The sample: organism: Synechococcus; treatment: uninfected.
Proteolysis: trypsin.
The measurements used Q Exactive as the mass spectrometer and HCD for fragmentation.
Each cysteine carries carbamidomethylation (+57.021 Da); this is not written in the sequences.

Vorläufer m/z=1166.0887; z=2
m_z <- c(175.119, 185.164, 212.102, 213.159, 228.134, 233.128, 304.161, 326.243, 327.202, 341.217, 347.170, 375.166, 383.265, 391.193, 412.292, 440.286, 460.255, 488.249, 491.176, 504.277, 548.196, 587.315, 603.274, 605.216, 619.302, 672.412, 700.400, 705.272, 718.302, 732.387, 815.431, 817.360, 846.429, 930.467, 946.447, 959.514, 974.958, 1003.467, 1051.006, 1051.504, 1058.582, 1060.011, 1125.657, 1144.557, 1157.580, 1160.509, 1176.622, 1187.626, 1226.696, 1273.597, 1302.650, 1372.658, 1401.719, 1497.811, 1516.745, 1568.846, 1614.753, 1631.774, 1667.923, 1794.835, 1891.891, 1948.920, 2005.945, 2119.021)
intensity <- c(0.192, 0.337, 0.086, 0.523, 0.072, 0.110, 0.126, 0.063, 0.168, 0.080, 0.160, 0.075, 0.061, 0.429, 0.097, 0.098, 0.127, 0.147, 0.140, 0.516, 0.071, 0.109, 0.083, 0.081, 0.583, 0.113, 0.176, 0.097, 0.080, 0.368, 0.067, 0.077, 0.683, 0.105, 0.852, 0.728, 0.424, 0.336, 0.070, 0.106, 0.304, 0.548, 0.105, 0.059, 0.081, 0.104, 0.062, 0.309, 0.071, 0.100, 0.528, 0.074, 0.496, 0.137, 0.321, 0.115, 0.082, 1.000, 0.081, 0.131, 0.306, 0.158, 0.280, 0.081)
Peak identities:
  175.119 y1
  304.161 y2
  391.193 y3
  504.277 y4
  619.302 y5
  732.387 y6
  846.429 y7
  959.514 y8
  1058.582 y9
  1187.626 y10
  1302.650 y11
  1401.719 y12
  1516.745 y13
  1631.774 y14
  1794.835 y15
  1891.891 y16
  946.447 y16^2
  1948.920 y17
  974.958 y17^2
  2005.945 y18
  1003.467 y18^2
  2119.021 y19
  1060.011 y19^2
  213.159 b2
  326.243 b3
  383.265 b4
  440.286 b5
  700.400 b7
  815.431 b8
  1144.557 b11
  1273.597 b12
  1372.658 b13
  1614.753 y14-NH3
  1051.006 y19-H2O^2
  1051.504 y19-NH3^2
  185.164 a2
  412.292 a5
  1157.580 p-NH3^2
  212.102 int GGP
  228.134 int LN
  327.202 int VLN
  341.217 int LNL
  375.166 int GGPY
  491.176 int PYN(deam)D
  705.272 int PYN(deam)DVD
What it could be: {"IVLGGPYN(deam)DVDEVLNLDLSER": "almost certain"}
PTMs: deamidation on N8 | Formula: C102H163N25O37 | Calculated mass: 2330.1642 Da | Mass error: -0.6 ppm | Matched intensity: 87% | Cleavages seen: 19 of 20 | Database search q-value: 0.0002